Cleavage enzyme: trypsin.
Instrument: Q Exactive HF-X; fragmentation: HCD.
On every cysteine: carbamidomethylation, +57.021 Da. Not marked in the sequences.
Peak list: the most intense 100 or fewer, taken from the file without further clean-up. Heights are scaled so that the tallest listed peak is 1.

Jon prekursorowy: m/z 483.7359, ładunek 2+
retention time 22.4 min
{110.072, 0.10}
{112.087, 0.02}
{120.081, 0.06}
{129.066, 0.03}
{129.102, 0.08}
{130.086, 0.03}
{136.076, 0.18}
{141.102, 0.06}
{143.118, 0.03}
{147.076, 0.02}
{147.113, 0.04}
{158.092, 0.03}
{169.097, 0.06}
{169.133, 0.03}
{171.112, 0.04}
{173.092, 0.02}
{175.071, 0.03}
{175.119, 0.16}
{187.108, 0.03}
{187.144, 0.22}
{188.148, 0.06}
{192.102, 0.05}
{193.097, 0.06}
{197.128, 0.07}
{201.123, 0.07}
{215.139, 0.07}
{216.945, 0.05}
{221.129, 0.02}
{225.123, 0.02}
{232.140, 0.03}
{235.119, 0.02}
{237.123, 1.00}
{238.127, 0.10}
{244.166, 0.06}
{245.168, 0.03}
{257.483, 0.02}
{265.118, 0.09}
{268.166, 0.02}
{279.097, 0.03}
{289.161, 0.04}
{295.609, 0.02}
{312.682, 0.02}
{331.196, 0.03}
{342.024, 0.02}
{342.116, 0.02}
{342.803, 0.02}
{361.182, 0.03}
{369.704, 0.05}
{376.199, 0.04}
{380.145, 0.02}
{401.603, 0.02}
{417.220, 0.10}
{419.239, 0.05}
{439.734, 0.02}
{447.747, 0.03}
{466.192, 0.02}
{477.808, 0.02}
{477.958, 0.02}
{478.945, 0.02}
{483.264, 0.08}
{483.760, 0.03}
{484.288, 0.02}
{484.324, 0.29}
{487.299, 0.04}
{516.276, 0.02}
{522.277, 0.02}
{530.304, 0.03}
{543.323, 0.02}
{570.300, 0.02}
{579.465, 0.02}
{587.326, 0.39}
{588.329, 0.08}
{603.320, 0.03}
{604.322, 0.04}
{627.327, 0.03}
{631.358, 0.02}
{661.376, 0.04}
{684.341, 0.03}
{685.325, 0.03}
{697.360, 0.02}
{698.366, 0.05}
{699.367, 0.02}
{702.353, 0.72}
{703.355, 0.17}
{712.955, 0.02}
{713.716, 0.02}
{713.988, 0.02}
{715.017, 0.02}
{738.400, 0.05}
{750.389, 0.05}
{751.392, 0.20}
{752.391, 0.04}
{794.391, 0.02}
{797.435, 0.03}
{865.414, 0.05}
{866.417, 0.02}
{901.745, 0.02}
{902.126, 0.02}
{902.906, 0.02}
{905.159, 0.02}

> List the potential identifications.
TYDGLQNR
Match probability: 99%

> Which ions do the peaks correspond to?
m/z 112.087: R-NH3 immonium
m/z 136.076: Y immonium
m/z 143.118: internal-GL-CO
m/z 158.092: y1-NH3
m/z 171.112: internal-GL
m/z 175.119: y1
m/z 237.123: a2
m/z 238.127: a2 M+1
m/z 265.118: b2
m/z 279.097: internal-YD
m/z 289.161: y2
m/z 380.145: b3
m/z 417.220: y3
m/z 530.304: y4
m/z 570.300: y5-NH3
m/z 587.326: y5
m/z 588.329: y5 M+1
m/z 684.341: y6-H2O
m/z 685.325: y6-NH3
m/z 702.353: y6
m/z 703.355: y6 M+1
m/z 865.414: y7
m/z 866.417: y7 M+1

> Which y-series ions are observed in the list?
y1, y2, y3, y4, y5, y6 and y7.

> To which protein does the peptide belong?
Serine/threonine specific protein phosphatase PP1, catalytic subunit (A0A0F7SQ22), residues 149 to 156.